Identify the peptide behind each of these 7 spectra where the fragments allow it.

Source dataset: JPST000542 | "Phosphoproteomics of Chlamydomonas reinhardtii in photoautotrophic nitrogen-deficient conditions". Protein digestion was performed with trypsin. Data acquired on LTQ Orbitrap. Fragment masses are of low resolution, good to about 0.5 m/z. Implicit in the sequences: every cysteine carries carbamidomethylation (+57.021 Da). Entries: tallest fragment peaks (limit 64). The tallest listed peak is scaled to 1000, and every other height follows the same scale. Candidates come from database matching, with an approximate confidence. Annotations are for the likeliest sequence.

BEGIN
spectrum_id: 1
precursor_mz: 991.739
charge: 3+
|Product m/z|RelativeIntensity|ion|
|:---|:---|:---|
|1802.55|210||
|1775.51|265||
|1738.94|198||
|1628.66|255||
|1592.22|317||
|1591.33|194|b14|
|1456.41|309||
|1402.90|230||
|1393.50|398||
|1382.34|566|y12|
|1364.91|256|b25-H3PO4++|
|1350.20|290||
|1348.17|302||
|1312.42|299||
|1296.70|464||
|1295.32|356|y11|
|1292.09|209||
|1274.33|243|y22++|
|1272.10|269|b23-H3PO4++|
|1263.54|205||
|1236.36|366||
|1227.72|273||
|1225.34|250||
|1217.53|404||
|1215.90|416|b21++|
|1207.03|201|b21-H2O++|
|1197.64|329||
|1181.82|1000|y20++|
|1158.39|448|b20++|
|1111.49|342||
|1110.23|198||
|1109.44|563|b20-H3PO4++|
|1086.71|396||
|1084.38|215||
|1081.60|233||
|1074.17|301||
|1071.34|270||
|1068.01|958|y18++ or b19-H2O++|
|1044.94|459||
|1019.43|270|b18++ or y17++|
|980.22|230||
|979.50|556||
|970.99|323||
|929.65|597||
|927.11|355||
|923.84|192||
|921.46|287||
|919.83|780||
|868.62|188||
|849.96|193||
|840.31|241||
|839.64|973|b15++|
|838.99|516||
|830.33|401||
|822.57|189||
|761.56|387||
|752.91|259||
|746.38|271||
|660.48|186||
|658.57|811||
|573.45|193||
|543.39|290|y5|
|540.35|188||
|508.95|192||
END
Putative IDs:
1. (+42.01)-ASLLNANLPS(+79.97)DEDESEDDDYDPLADK 40%
2. (+42.01)-ASLLNANLPSDEDES(+79.97)EDDDYDPLADK 35%
3. (+42.01)-AS(+79.97)LLNANLPSDEDESEDDDYDPLADK 10%
4. (+42.01)-ASLLNANLPSDEDESEDDDY(+79.97)DPLADK 5%

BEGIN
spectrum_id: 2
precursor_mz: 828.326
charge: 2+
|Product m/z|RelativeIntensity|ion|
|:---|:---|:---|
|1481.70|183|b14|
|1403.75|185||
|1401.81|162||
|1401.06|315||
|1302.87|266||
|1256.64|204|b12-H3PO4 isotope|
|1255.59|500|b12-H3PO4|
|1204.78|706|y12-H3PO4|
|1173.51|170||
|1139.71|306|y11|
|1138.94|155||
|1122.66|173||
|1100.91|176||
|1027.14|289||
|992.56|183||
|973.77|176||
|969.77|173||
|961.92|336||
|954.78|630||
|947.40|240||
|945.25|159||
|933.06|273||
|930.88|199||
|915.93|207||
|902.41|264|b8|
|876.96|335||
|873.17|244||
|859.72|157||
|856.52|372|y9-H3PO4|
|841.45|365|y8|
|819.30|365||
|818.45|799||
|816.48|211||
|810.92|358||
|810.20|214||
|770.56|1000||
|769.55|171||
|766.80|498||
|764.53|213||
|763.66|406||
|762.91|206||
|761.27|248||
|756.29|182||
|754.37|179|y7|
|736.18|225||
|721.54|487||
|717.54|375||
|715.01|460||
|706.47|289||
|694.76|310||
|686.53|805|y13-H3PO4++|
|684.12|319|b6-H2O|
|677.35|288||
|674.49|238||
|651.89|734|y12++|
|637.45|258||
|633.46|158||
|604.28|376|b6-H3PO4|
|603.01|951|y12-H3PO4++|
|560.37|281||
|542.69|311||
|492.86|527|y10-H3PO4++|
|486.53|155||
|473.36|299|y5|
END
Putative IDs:
1. DAS(+79.97)YGQLSNS(+79.97)GLGAR 60%
2. DAS(+79.97)YGQLS(+79.97)NSGLGAR 35%

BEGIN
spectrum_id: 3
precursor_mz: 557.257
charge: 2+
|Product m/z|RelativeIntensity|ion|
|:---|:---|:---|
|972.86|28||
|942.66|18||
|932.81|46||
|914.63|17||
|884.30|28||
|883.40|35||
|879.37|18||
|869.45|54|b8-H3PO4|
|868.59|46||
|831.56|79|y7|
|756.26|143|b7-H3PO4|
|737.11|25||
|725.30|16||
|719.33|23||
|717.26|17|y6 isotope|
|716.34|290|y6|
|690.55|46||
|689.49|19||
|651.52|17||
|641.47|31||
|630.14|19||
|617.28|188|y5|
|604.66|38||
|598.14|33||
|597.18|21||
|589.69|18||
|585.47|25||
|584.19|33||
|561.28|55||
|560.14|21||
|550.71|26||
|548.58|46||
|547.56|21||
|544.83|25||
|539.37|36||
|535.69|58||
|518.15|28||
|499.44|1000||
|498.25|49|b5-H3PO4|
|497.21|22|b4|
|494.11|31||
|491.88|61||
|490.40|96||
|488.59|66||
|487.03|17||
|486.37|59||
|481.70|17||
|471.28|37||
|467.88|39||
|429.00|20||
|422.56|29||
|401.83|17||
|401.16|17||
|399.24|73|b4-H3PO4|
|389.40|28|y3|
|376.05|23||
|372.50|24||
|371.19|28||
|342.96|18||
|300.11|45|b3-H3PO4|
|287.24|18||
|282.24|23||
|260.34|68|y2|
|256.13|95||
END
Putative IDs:
1. T(+79.97)TDVVEELK 75%
2. TT(+79.97)DVVEELK 25%

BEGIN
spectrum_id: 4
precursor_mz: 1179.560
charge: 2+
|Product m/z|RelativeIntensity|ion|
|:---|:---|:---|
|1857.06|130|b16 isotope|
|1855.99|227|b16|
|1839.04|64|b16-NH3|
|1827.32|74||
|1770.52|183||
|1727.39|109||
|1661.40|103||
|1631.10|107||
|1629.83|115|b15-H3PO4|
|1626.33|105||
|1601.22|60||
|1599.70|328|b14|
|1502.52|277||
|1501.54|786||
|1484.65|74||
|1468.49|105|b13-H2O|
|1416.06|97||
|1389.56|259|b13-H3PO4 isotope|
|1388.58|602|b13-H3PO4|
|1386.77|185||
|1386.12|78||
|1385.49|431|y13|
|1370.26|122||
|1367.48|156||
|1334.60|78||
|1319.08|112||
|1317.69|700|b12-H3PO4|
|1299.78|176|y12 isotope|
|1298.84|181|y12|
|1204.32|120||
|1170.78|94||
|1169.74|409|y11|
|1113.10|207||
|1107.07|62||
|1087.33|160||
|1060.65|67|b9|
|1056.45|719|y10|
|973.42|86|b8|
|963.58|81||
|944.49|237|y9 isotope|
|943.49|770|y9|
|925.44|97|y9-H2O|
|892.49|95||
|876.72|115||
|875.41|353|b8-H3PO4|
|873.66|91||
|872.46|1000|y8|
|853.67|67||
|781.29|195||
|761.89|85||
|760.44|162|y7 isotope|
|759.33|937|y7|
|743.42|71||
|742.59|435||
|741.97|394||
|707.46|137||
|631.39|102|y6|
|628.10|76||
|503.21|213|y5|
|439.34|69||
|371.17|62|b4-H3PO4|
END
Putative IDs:
1. S(+79.97)VSDLDYLSELLAIQQSDGPK 65%
2. SVS(+79.97)DLDYLSELLAIQQSDGPK 35%

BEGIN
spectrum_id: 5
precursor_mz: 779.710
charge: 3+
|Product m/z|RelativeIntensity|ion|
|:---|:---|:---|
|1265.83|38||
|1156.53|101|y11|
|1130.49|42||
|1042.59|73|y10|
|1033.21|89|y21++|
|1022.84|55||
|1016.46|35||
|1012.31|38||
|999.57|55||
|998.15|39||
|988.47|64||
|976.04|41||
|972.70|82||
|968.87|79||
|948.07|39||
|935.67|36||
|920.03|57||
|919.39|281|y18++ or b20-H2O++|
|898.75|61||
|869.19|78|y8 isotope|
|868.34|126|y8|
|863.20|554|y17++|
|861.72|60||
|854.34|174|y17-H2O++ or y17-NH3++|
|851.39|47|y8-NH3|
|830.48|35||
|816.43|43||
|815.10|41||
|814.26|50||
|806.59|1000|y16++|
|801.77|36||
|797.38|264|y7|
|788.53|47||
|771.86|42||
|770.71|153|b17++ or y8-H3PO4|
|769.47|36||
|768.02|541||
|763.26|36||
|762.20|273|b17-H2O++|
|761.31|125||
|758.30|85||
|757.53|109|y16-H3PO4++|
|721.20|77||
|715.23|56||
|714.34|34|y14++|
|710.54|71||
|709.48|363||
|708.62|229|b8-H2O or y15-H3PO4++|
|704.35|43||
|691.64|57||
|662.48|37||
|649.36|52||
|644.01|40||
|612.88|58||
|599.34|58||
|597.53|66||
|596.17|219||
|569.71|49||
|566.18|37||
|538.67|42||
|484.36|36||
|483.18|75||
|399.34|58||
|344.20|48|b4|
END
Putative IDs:
1. GNTAGVLLPSASINSSAPM(+15.99)AS(+79.97)PAK 99%

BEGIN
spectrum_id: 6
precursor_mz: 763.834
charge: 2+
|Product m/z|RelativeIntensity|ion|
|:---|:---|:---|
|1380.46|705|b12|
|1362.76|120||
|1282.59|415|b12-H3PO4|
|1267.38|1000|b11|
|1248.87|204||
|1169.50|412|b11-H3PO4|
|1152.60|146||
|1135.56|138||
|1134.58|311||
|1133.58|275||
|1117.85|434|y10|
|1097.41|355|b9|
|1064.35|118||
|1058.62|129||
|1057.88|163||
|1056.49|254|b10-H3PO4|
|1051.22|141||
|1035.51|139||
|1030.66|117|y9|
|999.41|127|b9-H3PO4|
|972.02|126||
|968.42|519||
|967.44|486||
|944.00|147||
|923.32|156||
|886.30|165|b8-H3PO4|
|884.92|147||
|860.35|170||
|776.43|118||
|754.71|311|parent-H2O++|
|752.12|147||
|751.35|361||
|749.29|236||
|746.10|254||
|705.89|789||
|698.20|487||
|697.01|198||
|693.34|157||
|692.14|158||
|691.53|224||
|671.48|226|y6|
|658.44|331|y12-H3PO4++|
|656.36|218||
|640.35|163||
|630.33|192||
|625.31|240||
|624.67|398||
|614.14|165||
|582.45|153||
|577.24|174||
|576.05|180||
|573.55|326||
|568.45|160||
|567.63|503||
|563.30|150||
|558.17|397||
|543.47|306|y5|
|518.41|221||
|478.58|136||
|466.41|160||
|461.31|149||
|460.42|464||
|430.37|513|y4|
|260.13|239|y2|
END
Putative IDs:
1. (+42.01)-AS(+79.97)ESDDEQLGLLK 70%
2. (+42.01)-ASES(+79.97)DDEQLGLLK 30%

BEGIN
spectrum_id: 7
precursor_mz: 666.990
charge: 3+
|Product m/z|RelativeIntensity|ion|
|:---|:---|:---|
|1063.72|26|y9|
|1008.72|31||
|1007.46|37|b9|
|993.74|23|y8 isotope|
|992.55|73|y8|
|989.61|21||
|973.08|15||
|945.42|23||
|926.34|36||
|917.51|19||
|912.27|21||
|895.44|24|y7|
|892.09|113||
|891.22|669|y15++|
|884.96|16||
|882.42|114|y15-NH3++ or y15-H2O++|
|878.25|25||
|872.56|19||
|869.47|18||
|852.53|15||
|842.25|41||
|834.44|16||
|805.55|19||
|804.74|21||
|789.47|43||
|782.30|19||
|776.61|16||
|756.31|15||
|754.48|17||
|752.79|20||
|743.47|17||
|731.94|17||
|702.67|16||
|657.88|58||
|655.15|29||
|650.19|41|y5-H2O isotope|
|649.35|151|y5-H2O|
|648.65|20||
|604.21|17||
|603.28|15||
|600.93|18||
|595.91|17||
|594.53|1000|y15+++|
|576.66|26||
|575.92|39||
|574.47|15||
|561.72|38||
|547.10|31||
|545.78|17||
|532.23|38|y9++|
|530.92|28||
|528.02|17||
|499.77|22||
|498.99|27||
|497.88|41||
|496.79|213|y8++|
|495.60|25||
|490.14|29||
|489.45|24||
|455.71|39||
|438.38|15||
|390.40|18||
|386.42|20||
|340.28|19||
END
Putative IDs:
1. FAPVRS(+79.97)PTAPLDYEEVK 90%
2. FAPVRSPT(+79.97)APLDYEEVK 10%